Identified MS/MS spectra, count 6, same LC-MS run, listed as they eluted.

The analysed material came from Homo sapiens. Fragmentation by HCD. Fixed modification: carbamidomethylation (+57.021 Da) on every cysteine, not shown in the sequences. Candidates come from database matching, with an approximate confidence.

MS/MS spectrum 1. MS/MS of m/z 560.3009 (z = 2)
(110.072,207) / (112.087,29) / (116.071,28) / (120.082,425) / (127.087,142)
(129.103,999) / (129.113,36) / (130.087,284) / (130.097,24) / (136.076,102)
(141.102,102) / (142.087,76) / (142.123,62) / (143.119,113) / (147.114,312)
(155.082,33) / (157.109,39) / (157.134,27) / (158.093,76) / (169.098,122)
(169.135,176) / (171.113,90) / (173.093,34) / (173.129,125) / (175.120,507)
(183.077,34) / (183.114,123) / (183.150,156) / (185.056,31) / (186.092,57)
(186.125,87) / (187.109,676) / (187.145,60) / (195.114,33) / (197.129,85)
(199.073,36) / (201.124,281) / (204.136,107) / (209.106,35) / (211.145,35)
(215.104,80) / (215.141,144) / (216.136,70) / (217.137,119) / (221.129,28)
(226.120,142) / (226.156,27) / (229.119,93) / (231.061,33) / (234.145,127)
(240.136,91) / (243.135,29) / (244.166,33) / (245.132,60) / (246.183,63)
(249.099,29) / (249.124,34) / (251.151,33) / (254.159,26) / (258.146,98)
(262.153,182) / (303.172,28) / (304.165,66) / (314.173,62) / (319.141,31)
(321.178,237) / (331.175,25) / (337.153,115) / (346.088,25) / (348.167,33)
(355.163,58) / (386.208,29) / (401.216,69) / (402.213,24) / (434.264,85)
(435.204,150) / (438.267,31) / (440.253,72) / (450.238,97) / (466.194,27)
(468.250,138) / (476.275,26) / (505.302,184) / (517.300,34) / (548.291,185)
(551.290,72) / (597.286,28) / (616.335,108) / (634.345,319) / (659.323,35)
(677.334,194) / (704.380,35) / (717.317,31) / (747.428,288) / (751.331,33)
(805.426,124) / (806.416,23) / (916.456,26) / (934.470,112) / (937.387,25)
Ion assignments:
129.103: y1-H2O
130.087: y1-NH3
147.114: y1
216.136: y2-H2O
234.145: y2
303.172: y3-H2O
314.173: internal IEA
321.178: y3
355.163: b3-H2O
434.264: y4
438.267: y8++
468.250: b4-H2O
505.302: y5
551.290: precursor-H2O++
597.286: b5-H2O
616.335: y6-H2O
634.345: y6
747.428: y7
Possible peptides:
- Q[Deamidated]DKIEALSSK 99%
Molecular formula: C47H82N12O19 | Share of listed intensity explained: 32% | Source protein: TNF receptor-associated factor 2 (TRAF2, Q12933) | Order taken from the database: Q1-D2

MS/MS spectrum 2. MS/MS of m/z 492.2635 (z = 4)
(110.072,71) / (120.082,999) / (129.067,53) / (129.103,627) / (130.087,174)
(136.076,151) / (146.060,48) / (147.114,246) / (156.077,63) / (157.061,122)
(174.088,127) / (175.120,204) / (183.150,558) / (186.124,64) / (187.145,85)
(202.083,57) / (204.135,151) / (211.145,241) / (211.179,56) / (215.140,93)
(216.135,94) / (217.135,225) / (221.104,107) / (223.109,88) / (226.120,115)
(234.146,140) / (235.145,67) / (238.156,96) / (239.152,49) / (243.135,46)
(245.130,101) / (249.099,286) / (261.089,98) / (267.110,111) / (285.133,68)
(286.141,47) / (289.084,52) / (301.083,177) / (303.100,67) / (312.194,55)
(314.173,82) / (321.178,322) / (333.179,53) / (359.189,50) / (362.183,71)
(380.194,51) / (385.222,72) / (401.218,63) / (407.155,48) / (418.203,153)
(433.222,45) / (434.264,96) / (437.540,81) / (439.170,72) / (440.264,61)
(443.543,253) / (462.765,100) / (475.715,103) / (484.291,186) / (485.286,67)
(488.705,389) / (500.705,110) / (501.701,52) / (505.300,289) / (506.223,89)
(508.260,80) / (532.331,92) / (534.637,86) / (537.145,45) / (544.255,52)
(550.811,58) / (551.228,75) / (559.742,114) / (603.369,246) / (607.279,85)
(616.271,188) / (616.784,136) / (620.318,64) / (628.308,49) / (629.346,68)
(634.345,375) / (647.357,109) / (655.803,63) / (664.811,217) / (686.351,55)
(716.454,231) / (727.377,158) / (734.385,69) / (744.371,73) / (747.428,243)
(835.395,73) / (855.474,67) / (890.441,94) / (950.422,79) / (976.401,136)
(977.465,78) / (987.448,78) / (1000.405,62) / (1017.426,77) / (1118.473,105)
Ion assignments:
110.072: H immonium
129.103: y1-H2O
130.087: y1-NH3
147.114: y1
216.135: y2-H2O
234.146: y2
321.178: y3
434.264: y4
505.300: y5
634.345: y6
747.428: y7
Possible peptides:
- [Acetyl]-RQHRLDQDKIEALSSK 90%
Molecular formula: C82H140N28O28 | Share of listed intensity explained: 20% | Source protein: TNF receptor-associated factor 2 (TRAF2, Q12933) | Order taken from the database: R1-K9

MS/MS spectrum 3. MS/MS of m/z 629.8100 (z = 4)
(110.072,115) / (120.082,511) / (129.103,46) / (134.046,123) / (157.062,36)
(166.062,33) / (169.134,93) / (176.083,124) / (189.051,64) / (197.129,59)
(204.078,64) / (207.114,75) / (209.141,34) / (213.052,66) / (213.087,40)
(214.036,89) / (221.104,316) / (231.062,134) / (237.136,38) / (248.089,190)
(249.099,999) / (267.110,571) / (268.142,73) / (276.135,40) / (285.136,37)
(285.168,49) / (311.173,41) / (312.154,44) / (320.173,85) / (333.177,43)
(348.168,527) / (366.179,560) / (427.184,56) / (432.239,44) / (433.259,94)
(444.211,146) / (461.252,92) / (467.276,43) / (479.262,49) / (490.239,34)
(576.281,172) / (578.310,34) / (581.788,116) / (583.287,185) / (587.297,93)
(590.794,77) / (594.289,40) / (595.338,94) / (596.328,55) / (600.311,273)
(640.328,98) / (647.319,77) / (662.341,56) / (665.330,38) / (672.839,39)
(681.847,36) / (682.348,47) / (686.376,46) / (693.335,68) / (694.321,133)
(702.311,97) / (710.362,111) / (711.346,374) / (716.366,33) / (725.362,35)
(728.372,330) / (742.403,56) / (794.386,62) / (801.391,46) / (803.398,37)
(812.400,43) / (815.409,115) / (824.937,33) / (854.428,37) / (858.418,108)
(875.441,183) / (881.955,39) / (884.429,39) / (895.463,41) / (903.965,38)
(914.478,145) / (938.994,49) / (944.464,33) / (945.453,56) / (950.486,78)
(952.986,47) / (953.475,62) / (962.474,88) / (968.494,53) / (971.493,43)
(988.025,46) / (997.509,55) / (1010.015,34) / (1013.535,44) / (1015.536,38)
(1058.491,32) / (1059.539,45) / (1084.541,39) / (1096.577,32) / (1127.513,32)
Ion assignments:
110.072: H immonium
120.082: F immonium
134.046: y1
169.134: internal PV-CO
197.129: internal PV
209.141: internal HV-CO
213.087: internal PD
231.062: y2-NH3
237.136: internal HV
248.089: y2
249.099: b2-H2O
267.110: b2
276.135: internal FQ
285.168: internal QR
311.173: internal PVN
348.168: b3-H2O
366.179: b3
427.184: y4-NH3
432.239: internal FQR
444.211: y4
461.252: b4-H2O
467.276: internal RPVN
479.262: b4
576.281: b5-H2O
581.788: b10-H2O++
583.287: y5-NH3
590.794: b10++
594.289: b5
600.311: y5
640.328: b11++
647.319: b6-H2O
665.330: b6
681.847: b12-H2O++
682.348: b12-H2O++ isotope
710.362: y6-H2O
711.346: y6-NH3
725.362: b13-H2O++
728.372: y6
794.386: b7-H2O
812.400: b7
858.418: y7-NH3
875.441: y7
944.464: y8-H2O
945.453: y8-NH3
950.486: b8-H2O
962.474: y8
968.494: b8
Possible peptides:
- EHVIDAFRPDVTSSSFQRPVND 99%
Molecular formula: C109H166N32O37 | Share of listed intensity explained: 69% | Source protein: TNF receptor-associated factor 2 (TRAF2, Q12933) | Order taken from the database: E1-H2, P9-D10, T12-S14, P19-V20

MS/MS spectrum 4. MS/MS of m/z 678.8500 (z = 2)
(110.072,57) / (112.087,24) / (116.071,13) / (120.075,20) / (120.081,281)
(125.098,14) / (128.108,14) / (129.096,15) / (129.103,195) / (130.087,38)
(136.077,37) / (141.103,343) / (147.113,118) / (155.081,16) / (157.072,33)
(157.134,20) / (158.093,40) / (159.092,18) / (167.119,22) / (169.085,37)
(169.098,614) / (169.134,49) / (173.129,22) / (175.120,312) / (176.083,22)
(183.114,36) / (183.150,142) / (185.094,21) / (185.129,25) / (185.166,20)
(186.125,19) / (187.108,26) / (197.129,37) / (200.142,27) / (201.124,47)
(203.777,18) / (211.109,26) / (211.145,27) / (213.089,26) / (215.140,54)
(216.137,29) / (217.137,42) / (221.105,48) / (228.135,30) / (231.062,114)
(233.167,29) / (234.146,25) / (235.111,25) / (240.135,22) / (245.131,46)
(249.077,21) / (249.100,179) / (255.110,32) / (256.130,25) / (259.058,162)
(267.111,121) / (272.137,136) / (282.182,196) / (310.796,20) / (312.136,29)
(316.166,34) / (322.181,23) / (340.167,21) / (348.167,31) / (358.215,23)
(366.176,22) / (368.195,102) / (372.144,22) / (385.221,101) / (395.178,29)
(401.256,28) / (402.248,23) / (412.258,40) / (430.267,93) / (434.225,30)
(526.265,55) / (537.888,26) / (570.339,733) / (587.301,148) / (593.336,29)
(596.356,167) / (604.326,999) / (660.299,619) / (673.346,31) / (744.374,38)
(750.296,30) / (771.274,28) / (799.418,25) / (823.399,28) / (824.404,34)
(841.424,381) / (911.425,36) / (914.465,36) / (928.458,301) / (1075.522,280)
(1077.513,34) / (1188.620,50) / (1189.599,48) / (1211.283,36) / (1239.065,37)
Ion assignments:
112.087: R-NH3 immonium
120.081: F immonium
136.077: Y immonium
141.103: a2
158.093: y1-NH3
169.098: b2
175.120: y1
256.130: internal SPA
282.182: b3
316.166: internal PAF
526.265: y4
744.374: y6
824.404: y7-NH3
841.424: y7
911.425: y8-NH3
928.458: y8
1075.522: y9
1188.620: y10
Possible peptides:
- PAIFSPAFYTSR 99%
Molecular formula: C65H93N15O17 | Share of listed intensity explained: 34% | Source protein: TNF receptor-associated factor 2 (TRAF2, Q12933) | Order taken from the database: P1-A2, A7-F8, Y9-S11

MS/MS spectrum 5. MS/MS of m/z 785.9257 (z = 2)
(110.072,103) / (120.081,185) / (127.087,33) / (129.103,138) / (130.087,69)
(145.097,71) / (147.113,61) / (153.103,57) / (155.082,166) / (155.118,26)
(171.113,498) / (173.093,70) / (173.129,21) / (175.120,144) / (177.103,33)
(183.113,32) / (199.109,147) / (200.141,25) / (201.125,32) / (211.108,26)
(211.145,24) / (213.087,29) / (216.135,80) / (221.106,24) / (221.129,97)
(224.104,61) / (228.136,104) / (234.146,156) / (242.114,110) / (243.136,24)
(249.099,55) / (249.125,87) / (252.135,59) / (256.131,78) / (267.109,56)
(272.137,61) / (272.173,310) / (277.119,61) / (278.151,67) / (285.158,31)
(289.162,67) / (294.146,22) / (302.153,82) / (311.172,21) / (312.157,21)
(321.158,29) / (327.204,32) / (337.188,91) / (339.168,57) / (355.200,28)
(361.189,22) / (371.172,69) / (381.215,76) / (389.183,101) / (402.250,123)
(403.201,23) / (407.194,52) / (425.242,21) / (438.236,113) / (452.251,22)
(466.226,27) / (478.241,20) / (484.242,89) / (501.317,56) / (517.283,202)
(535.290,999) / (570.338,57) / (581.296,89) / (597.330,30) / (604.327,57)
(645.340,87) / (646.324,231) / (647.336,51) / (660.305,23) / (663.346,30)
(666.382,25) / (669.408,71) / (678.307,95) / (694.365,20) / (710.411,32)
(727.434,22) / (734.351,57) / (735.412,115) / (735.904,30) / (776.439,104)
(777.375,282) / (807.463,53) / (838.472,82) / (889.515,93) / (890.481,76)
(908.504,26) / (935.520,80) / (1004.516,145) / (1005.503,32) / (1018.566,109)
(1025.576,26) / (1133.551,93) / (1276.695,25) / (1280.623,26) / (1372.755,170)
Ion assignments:
120.081: F immonium
127.087: internal PG-CO
129.103: y1-H2O
130.087: y1-NH3
147.113: y1
155.082: internal PG
171.113: a2
173.129: internal SL-CO
183.113: internal SL-H2O
199.109: b2
201.125: internal SL
216.135: y2-H2O
224.104: internal PGS-H2O
234.146: y2
242.114: internal PGS
243.136: internal LE
252.135: internal PPG
278.151: b3-H2O
302.153: internal PGF
339.168: internal PPGS
355.200: internal PGSL
381.215: y3
389.183: internal PGFS
438.236: y4
452.251: internal PPGSL
484.242: internal PGSLE
517.283: y5-H2O
535.290: y5
581.296: internal PPGSLE
597.330: internal PGSLEL
645.340: y6-H2O
646.324: y6-NH3
663.346: y6
735.412: y14++
776.439: y7
889.515: y8
908.504: b9
1018.566: y9
1372.755: y13
Possible peptides:
- TPPGSLELLQPGFSK 90%
Molecular formula: C72H115N17O22 | Share of listed intensity explained: 56% | Source protein: TNF receptor-associated factor 2 (TRAF2, Q12933) | Order taken from the database: P3-L6

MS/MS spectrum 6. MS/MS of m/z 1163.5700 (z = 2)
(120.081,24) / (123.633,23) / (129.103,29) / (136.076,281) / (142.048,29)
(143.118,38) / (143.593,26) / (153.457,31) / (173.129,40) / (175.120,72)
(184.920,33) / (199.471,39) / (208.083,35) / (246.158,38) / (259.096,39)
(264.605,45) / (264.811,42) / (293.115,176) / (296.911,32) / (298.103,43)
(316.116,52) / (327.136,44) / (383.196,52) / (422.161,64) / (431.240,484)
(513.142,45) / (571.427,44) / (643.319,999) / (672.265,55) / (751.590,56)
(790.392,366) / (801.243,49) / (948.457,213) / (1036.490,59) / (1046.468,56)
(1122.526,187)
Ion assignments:
120.081: F immonium
136.076: Y immonium
143.118: a2
175.120: y1
246.158: y2
259.096: internal EE
293.115: internal YE
298.103: internal EEG-H2O
316.116: internal EEG
422.161: internal YEE
431.240: y4
643.319: y6
790.392: y7
948.457: y9
1122.526: y11
Possible peptides:
- GIYEEGISILESSSAFPDNAAR 90%
Molecular formula: C101H156N26O37 | Share of listed intensity explained: 78% | Source protein: TNF receptor-associated factor 2 (TRAF2, Q12933) | Order taken from the database: G1-E11, S14-A15, P17-D18, N19-A20